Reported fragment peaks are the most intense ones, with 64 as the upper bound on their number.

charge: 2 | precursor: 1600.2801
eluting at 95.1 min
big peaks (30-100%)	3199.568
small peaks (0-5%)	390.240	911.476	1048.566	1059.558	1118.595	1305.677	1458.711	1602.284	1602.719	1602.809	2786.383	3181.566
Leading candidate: DAVQPTSLVFSSNGDTIYWADTGLGTIGSVK
Reliability: 60%
Neutral mass: 3198.546 Da
What each peak is:
390.240 → y4
911.476 → b9
1118.595 → y12
1602.719 → b16-NH3
2786.383 → y27
3199.568 → precursor

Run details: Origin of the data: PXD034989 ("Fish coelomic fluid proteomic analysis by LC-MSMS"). For digestion, trypsin was used. Measured on timsTOF Pro.